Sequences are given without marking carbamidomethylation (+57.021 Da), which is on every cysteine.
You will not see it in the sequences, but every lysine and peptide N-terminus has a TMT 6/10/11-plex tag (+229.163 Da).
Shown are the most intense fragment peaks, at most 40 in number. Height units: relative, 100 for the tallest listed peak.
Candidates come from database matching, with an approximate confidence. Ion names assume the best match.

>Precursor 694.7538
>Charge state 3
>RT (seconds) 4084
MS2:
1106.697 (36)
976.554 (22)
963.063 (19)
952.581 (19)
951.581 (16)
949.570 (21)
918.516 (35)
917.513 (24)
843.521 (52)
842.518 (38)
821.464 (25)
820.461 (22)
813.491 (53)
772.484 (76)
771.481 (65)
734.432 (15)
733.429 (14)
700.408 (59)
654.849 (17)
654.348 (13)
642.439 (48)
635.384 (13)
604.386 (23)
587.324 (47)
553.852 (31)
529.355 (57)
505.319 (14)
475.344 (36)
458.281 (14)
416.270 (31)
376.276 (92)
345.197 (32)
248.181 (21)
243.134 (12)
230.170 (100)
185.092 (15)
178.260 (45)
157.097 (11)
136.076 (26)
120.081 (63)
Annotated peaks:
mz,ion
120.08,imm. F
136.08,imm. Y
230.17,tag ion
345.20,b1
376.28,y1
458.28,b2
505.32,y2
553.85,y5^2+
587.32,b3
635.38,y6^2+
700.41,b4
813.49,b5
976.55,b6
1106.70,y5
Best candidate: DIELLYPFKEK
How sure: 99%
Lower-ranked matches: none in contention
Mods: only the fixed ones
Calculated monoisotopic mass: 2081.2381 Da
Intensity explained: 44%
Observed mass: 2081.240 Da

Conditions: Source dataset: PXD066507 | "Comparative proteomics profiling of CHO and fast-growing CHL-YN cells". The material is from Cricetulus griseus. The sample was digested using trypsin. Which instrument and fragmentation? Orbitrap Fusion Lumos and HCD.